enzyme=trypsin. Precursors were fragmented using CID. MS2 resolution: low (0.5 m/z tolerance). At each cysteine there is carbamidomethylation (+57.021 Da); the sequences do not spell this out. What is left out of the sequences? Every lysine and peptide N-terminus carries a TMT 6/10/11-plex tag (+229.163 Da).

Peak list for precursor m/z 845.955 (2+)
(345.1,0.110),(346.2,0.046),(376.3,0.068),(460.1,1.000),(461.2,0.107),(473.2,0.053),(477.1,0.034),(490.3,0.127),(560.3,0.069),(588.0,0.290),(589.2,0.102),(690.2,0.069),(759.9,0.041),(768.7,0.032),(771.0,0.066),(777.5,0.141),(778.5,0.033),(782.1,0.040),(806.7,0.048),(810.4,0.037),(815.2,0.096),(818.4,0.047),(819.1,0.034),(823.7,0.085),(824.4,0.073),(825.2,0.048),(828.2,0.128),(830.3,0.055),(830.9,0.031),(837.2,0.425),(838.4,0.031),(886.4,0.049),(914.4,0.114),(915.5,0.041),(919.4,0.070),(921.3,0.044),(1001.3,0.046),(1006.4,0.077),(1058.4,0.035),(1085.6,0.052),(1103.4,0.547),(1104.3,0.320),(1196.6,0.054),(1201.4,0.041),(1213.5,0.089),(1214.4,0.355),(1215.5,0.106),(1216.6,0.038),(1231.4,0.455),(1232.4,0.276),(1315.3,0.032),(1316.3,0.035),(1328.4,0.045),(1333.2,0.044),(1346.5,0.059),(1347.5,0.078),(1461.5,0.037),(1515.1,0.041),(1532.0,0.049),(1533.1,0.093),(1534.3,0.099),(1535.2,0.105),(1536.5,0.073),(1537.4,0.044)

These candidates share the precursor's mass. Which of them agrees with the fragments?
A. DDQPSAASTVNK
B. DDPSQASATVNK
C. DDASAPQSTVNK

DDQPSAASTVNK, labeled A. For the b and y ions, the match counts are 16 for A, 12 for B and 13 for C.

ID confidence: 99%
Peak assignments: 345.1: b1; 376.3: y1; 460.1: b2; 461.2: b2 iso1; 473.2: y2-NH3; 490.3: y2; 560.3: a3; 588.0: b3; 690.2: y4; 777.5: y5; 778.5: y5 iso1; 815.2: a6; 830.3: y6-H2O; 837.2: p-H2O++; 886.4: a7; 914.4: b7; 915.5: b7 iso1; 919.4: y7; 1001.3: b8; 1006.4: y8; 1103.4: y9; 1104.3: y9 iso1; 1201.4: b10; 1213.5: y10-H2O; 1214.4: y10-NH3; 1215.5: y10-NH3 iso1; 1231.4: y10; 1232.4: y10 iso1; 1346.5: y11